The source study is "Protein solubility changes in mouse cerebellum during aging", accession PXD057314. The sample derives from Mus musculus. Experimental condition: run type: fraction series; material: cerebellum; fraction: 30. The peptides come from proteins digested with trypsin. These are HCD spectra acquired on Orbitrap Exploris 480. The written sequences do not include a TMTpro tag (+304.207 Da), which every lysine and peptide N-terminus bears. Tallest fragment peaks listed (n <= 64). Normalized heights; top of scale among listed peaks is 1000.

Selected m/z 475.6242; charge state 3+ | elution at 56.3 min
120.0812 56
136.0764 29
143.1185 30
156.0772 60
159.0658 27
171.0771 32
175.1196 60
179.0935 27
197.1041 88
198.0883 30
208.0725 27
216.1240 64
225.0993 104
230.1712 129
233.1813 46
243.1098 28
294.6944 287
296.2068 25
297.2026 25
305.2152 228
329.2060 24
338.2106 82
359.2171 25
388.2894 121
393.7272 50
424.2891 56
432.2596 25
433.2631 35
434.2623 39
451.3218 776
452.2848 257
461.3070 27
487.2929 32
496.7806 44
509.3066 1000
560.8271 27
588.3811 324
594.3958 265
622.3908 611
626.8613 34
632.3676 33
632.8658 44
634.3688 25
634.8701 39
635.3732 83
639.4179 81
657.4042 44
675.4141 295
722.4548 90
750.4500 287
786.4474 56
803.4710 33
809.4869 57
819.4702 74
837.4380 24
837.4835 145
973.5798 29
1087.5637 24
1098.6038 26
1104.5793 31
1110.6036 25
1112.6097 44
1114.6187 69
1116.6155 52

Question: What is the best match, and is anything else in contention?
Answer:
* FGLQSHK | 99%

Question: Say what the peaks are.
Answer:
509.3066	b2+
451.3218	y1+
622.3908	b3+
588.3811	y2+
675.4141	y3+
294.6944	y2++
750.4500	b4+
594.3958	a3+
452.2848	b1+
305.2152	whole tag
837.4835	b5+
225.0993	int(SH)
722.4548	a4+
197.1041	int(SH-CO)
338.2106	y3++
819.4702	b5-H2O+
809.4869	a5+
424.2891	a1+
120.0812	F immonium
786.4474	y4-NH3+
393.7272	y4-NH3++
657.4042	y3-H2O+
803.4710	y4+
487.2929	y6++
973.5798	y6+
329.2060	y3-H2O++

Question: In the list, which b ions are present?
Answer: b1, b2, b3, b4 and b5.

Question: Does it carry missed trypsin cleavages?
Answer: Missed sites: 0.